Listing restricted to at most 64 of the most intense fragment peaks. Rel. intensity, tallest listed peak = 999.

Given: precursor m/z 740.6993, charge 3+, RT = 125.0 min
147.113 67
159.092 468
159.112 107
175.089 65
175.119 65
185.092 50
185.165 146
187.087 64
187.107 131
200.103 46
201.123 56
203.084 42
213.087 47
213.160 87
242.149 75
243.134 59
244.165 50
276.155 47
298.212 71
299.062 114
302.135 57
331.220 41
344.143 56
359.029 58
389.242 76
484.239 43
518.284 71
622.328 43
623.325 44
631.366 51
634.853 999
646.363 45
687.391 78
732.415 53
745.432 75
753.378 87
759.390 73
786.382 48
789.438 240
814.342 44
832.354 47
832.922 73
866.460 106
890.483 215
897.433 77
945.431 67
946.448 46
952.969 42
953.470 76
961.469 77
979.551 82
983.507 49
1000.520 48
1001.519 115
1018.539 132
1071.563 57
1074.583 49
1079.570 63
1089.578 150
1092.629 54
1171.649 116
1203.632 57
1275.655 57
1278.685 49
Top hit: VLQDDC(+57.02)TLWAQTGTLELEK - almost certain
PTMs: carbamidomethylation on C6 | Molecular formula: C96H154N24O34S | Theoretical neutral mass: 2219.0780 Da | Precursor mass error: -0.9 ppm | Cleavages seen: 13 of 18 | Organism: Bdellovibrio bacteriovorus
Annotation: 159.092 [Imm-W], 789.438 [y(7)], 890.483 [y(8)], 1089.578 [y(10)], 185.165 [a(2)], 1018.539 [y(9)], 1001.519 [y(9)-NH3], 213.160 [b(2)], 389.242 [y(3)], 518.284 [y(4)], 945.431 [b(8)], 147.113 [y(1)], 1275.655 [y(11)], 1071.563 [y(10)-H2O], 732.415 [y(6)], 631.366 [y(5)], 1000.520 [y(9)-H2O], 832.354 [b(7)], 276.155 [y(2)], 814.342 [b(7)-H2O]

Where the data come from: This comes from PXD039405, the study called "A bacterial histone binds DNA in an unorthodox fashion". Conditions of this sample: organism: Bdellovibrio bacteriovorus; material: cells; extract: whole cell extract; method: Q Exactive, HCD, 120 min gradient. Digestion was done with trypsin. The fragments were produced by HCD.